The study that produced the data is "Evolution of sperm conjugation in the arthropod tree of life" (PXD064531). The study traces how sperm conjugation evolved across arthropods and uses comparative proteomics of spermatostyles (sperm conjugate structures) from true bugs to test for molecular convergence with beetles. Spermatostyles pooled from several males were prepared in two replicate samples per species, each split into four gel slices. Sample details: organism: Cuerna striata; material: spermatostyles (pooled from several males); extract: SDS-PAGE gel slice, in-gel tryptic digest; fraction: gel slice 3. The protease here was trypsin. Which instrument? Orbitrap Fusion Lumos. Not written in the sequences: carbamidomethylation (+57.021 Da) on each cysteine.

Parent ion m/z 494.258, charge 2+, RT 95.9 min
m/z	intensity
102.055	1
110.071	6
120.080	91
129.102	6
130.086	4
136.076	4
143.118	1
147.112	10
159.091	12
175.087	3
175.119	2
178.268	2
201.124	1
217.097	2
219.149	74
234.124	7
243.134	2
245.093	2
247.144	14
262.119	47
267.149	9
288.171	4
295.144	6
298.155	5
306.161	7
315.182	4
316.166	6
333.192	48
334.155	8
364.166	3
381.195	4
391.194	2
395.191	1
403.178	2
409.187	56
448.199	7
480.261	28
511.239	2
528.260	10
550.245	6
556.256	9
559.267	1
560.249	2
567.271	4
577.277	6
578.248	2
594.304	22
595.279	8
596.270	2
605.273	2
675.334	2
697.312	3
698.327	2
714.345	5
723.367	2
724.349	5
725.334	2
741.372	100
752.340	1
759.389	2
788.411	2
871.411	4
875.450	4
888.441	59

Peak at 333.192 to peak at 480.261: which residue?
Peak-to-peak difference 147.069; matches phenylalanine (F), residue mass 147.068.

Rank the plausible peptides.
{"VFFNFWK": "99%"}

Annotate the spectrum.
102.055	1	?
110.071	6	?
120.080	91	Imm-F
129.102	6	y1-H2O
130.086	4	y1-NH3
136.076	4	?
143.118	1	?
147.112	10	y1
159.091	12	Imm-W
175.087	3	?
175.119	2	?
178.268	2	?
201.124	1	?
217.097	2	?
219.149	74	a2
234.124	7	internal-FN-CO
243.134	2	?
245.093	2	?
247.144	14	b2
262.119	47	internal-FN
267.149	9	internal-FF-CO
288.171	4	?
295.144	6	internal-FF
298.155	5	?
306.161	7	internal-FW-CO
315.182	4	y2-H2O
316.166	6	y2-NH3
333.192	48	y2
334.155	8	internal-FW
364.166	3	?
381.195	4	?
391.194	2	?
395.191	1	?
403.178	2	?
409.187	56	internal-FFN
448.199	7	internal-NFW
480.261	28	y3
511.239	2	?
528.260	10	?
550.245	6	?
556.256	9	internal-FFNF
559.267	1	?
560.249	2	?
567.271	4	?
577.277	6	y4-NH3
578.248	2	?
594.304	22	y4
595.279	8	?
596.270	2	?
605.273	2	?
675.334	2	?
697.312	3	?
698.327	2	?
714.345	5	?
723.367	2	?
724.349	5	y5-NH3
725.334	2	?
741.372	100	y5
752.340	1	?
759.389	2	?
788.411	2	?
871.411	4	y6-NH3
875.450	4	?
888.441	59	y6

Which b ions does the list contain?
b2.

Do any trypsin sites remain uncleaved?
No missed sites.